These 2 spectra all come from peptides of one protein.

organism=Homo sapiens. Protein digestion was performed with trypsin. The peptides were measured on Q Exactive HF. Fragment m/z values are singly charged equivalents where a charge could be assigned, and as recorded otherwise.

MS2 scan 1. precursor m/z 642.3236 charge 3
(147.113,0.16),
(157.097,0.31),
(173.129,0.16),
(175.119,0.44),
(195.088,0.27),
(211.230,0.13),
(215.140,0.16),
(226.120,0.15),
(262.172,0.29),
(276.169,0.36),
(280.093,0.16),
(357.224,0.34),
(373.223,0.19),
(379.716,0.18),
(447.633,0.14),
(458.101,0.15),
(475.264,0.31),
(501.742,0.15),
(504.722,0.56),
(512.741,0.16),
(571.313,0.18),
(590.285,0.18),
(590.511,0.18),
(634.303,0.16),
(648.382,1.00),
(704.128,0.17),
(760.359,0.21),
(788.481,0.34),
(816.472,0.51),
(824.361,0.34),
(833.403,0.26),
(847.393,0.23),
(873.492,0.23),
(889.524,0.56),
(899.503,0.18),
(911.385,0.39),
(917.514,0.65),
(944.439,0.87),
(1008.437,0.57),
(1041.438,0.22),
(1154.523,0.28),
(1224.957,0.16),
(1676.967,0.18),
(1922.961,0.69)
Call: LSRPPPPATPSSM(+15.99)DVNSR, 99%
Assigned peaks: 648.382 b6+, 944.439 y9-CH4SO+, 917.514 b9+, 1008.437 y9+, 504.722 y9++, 889.524 a9+, 816.472 b8+, 175.119 y1+, 911.385 y8+, 276.169 b5++, 357.224 b3+, 788.481 a8+, 824.361 y7+, 475.264 y4+, 847.393 y8-CH4SO+, 760.359 y7-CH4SO+, 373.223 b7++, 899.503 b9-H2O+, 590.285 y5+, 173.129 a2+

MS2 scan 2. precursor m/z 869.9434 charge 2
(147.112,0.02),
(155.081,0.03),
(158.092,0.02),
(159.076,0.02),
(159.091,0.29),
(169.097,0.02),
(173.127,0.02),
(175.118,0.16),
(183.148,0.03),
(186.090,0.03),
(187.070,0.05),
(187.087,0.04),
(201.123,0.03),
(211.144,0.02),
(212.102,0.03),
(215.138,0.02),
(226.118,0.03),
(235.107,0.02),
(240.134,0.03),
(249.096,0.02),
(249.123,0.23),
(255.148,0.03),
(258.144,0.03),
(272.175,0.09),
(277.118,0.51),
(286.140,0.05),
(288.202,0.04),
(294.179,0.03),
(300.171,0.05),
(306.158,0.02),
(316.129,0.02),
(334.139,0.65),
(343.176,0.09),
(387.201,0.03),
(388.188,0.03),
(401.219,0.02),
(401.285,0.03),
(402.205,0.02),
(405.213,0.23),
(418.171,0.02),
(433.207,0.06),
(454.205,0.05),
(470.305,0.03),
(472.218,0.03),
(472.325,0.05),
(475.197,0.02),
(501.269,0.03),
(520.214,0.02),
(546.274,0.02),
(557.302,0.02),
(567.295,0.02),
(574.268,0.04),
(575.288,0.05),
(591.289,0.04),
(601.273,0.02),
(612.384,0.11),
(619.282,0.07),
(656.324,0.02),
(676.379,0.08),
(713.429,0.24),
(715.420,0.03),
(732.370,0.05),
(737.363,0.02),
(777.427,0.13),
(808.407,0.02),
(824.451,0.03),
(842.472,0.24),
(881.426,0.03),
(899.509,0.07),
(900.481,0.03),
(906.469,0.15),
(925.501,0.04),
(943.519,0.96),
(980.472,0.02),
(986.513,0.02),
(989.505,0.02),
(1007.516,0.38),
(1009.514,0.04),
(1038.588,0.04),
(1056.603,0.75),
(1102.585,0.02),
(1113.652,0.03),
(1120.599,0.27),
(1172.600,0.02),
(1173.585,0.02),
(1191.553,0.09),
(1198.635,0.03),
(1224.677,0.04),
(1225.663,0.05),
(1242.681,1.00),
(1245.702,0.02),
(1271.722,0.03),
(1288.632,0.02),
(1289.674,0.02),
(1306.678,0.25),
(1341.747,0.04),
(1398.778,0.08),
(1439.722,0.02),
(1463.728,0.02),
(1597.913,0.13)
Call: FEGVWLTETGM(+15.99)ALLR, 99%
Assigned peaks: 1242.681 y11-CH4SO+, 943.519 y9-CH4SO+, 1056.603 y10-CH4SO+, 334.139 b3+, 277.118 b2+, 1007.516 y9+, 159.091 immonium W, 1120.599 y10+, 1306.678 y11+, 713.429 y7-CH4SO+, 842.472 y8-CH4SO+, 405.213 a4+, 249.123 a2+, 175.118 y1+, 906.469 y8+, 777.427 y7+, 612.384 y6-CH4SO+, 343.176 internal GVW, 1398.778 y13-CH4SO+, 676.379 y6+, 619.282 b5+, 433.207 b4+, 472.325 y4+, 732.370 b6+, 286.140 internal EGV, 591.289 a5+, 288.202 y2+, 1341.747 y12-CH4SO+, 401.285 y3+, 472.218 internal EGVW, 989.505 y9-H2O+, 316.129 b3-H2O+, 401.219 internal WLT, 1102.585 y10-H2O+, 158.092 y1-NH3+, 601.273 b5-H2O+

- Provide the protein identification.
  Histone-lysine N-methyltransferase 2D (KMT2D, O14686).